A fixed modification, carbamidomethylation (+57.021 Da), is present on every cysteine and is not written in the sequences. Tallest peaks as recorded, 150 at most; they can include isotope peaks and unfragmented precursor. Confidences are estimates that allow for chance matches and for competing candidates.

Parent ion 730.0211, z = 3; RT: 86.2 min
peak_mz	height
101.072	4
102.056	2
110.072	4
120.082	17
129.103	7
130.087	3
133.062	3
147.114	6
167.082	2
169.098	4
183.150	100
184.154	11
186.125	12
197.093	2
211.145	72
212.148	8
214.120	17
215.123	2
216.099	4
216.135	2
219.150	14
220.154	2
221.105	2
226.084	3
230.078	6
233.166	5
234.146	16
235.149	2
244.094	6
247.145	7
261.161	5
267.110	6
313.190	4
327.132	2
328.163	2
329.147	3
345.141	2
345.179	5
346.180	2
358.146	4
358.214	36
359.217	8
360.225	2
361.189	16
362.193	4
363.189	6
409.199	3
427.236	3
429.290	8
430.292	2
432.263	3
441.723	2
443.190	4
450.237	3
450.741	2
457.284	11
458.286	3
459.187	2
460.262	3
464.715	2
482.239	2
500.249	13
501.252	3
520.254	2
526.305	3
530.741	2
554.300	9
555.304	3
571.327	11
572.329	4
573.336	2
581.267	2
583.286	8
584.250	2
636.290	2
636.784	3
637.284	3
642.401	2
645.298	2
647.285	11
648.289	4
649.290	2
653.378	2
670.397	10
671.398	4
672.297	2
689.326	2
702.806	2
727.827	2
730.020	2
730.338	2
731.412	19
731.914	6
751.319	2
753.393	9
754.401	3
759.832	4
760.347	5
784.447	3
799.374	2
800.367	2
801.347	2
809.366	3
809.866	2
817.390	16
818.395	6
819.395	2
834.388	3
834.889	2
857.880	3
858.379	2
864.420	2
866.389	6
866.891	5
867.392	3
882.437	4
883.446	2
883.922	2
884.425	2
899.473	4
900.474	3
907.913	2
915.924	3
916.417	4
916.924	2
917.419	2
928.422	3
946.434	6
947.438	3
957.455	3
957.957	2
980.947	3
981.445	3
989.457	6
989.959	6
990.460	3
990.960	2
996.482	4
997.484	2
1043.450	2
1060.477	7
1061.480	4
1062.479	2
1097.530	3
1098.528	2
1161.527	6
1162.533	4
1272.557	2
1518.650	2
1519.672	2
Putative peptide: PLFVNVNDQTNEGIM[Oxidation]HESK
Est. probability: 0.99
Other candidates: none found
Formula: C93H146N26O33S
Explained intensity: 88%
Backbone bonds with an ion: 16 of 18
From protein: Carbamoyl-phosphate synthase [ammonia], mitochondrial (CPS1, P31327)
Species: Homo sapiens
Precursor neutral mass: 2187.041 Da
Stretches of unproven order: P1-L2, G13-I14
Fragment annotation:
- y1, 147.11
- y2, 234.15
- y3, 363.19
- y4, 500.25
- y5, 647.29
- y7, 817.39
- y7(2+), 409.20
- y8, 946.43
- y9, 1060.48
- y9(2+), 530.74
- y10, 1161.53
- y10(2+), 581.27
- y11(2+), 645.30
- y12(2+), 702.81
- y13, 1518.65
- y13(2+), 759.83
- y14(2+), 809.37
- y15(2+), 866.39
- y16(2+), 915.92
- y17(2+), 989.46
- b2, 211.15
- b3, 358.21
- b4, 457.28
- b5, 571.33
- b6, 670.40
- b7, 784.45
- b8, 899.47
- y1-18, 129.10
- y1-17, 130.09
- y2-18, 216.14
- y3-18, 345.18
- y4-18, 482.24
- y5-64, 583.29
- y7-64, 753.39
- y7-18, 799.37
- y7-17, 800.37
- y8-18, 928.42
- y8-18(2+), 464.72
- y9-64, 996.48
- y9-17, 1043.45
- y10-64, 1097.53
- y11-17, 1272.56
- y11-18(2+), 636.29
- y11-17(2+), 636.78
- y13-17(2+), 751.32
- y15-64(2+), 834.39
- y15-17(2+), 857.88
- y16-64(2+), 883.92
- y17-64(2+), 957.46
- y17-17(2+), 980.95
- b5-17, 554.30
- b8-17, 882.44
- a2, 183.15
- a4, 429.29
- a6, 642.40
- precursor(3+), 730.02
- int VN-28, 186.13
- int VN, 214.12
- int TN, 216.10
- int FV-28, 219.15
- int ND, 230.08
- int LF-28, 233.17
- int DQ, 244.09
- int FV, 247.15
- int LF, 261.16
- int HE, 267.11
- int VNV, 313.19
- int DQT-18, 327.13
- int NVN, 328.16
- int VND, 329.15
- int DQT, 345.14
- int FVN, 361.19
- int NVND, 443.19
- int NDQT, 459.19
- imm Q, 101.07
- imm E, 102.06
- imm H, 110.07
- imm F, 120.08
- a2+i, 184.15
- b2+i, 212.15
- int VN+i, 215.12
- int FV-28+i, 220.15
- y2+i, 235.15
- y3-18+i, 346.18
- b3+i, 359.22
- b3+2i, 360.23
- int FVN+i, 362.19
- a4+i, 430.29
- b4+i, 458.29
- y4+i, 501.25
- b5-17+i, 555.30
- b5+i, 572.33
- b5+2i, 573.34
- y11-17(2+)+i, 637.28
- y5+i, 648.29
- y5+2i, 649.29
- b6+i, 671.40
- y7-64+i, 754.40
- y14(2+)+i, 809.87
- y7+i, 818.40
- y7+2i, 819.40
- y15-64(2+)+i, 834.89
- y15-17(2+)+i, 858.38
- y15(2+)+i, 866.89
- y15(2+)+2i, 867.39
- b8-17+i, 883.45
- y16-64(2+)+i, 884.43
- b8+i, 900.47
- y8+i, 947.44
- y17-64(2+)+i, 957.96
- y17-17(2+)+i, 981.45
- y17(2+)+i, 989.96
- y17(2+)+2i, 990.46
- y17(2+)+3i, 990.96
- y9-64+i, 997.48
- y9+i, 1061.48
- y9+2i, 1062.48
- y10-64+i, 1098.53
- y10+i, 1162.53

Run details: Biological source: Homo sapiens. The digestion used trypsin. Fragmentation = HCD.